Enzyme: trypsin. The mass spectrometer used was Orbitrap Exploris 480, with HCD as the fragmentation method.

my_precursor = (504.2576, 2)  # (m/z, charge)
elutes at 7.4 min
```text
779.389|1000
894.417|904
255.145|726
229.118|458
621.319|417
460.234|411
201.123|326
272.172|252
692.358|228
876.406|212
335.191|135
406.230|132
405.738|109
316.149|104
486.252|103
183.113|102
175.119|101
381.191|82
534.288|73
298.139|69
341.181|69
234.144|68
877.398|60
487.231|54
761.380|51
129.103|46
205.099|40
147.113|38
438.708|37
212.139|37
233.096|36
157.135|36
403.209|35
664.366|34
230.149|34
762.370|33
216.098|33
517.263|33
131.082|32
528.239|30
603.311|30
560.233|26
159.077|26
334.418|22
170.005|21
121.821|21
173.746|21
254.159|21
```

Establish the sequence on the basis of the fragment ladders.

With a charge of 2+, the precursor at m/z 504.2576 amounts to 1006.501 Da as a neutral molecule.

The y series is read from the C-terminus and starts from water plus a proton (19.018):
y1 147.113: +128.095 = K
y2 234.144: +87.031 = S
y3 335.191: +101.047 = T
y4 406.230: +71.039 = A
y5 534.288: +128.058 = Q
y6 621.319: +87.031 = S
y7 692.358: +71.039 = A
y8 779.389: +87.031 = S
y9 894.417: +115.028 = D
The whole peptide (MH+) lies 113.09 above the last y ion, matching L/I

Series: b; read from: N-terminus; start: a proton (1.007):
b2 229.118: +228.111 = a gap that fits D + L/I, or E + V, or M + P (order open)
b3 316.149: +87.031 = S

matched_peptide = IDSASQATSK; calculated_mass = 1006.493 Da. Note that the steps do not separate L from I.

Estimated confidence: highly likely
Assignments:
y1-H2O	129.103
SA-CO internal	131.082
y1	147.113
SA internal	159.077
a2	201.123
SQ internal	216.098
b2	229.118
y2	234.144
b3-H2O	298.139
b3	316.149
y3	335.191
y8-H2O^2+	381.191
y4	406.230
y9-H2O^2+	438.708
y5-NH3	517.263
y5	534.288
y6-H2O	603.311
y6	621.319
y7	692.358
y8-H2O	761.380
y8	779.389
y9-H2O	876.406
y9	894.417